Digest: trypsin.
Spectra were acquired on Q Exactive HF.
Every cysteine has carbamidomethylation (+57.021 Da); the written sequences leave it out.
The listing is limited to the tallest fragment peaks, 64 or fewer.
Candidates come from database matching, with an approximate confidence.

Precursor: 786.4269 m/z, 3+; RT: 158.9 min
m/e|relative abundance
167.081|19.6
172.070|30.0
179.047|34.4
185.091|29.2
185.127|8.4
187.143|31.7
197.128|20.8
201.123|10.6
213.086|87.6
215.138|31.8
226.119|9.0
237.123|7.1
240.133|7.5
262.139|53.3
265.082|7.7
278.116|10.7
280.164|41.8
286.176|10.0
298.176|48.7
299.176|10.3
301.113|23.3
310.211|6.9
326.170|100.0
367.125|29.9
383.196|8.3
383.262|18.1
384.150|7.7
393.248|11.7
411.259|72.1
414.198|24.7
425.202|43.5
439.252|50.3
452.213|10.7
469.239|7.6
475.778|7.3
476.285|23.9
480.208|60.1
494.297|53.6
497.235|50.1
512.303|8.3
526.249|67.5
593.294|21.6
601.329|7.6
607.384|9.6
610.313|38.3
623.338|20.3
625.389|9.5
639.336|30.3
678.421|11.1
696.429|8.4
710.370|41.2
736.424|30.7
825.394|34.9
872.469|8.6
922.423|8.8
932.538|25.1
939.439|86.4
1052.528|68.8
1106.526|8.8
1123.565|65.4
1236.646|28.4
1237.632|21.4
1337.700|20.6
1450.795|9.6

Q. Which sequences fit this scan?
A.
1) GNPDLIPSLLTLALNDALTYDK (prob. 0.99)

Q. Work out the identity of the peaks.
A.
y2 262.139
y3 425.202
y4 526.249
y5 639.336
y6 710.370
y7 825.394
y8 939.439
y9 1052.528
y10 1123.565
y11 1236.646
y12 1337.700
y13 1450.795
b2 172.070
b4 384.150
b5 497.235
b6 610.313
y8-NH3 922.423
y10-NH3 1106.526
b4-NH3 367.125
b5-NH3 480.208
b6-NH3 593.294
a5 469.239
int. PS-H2O 167.081
int. PS 185.091
int. LA 185.127
int. LT-CO 187.143
int. LT-H2O 197.128
int. SL 201.123
int. PD 213.086
int. LT 215.138
int. IPS-H2O 280.164
int. TLA 286.176
int. IPS 298.176
int. NDA 301.113
int. PDL 326.170
int. LIPS 411.259
int. ALND 414.198
int. PDLI 439.252
int. PSLLT 512.303
int. PDLIPS 623.338
int. PSLLTL 625.389

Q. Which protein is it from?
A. Thylakoid lumenal 29 kDa protein, chloroplastic (C6TBZ8), residues 106 to 127 (shared; other genes: 2).

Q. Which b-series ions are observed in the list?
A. b2, b4, b5 and b6.

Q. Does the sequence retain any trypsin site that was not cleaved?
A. None.

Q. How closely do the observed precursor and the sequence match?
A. Since the calculated m/z is 786.4248, the error works out to +2.7 ppm.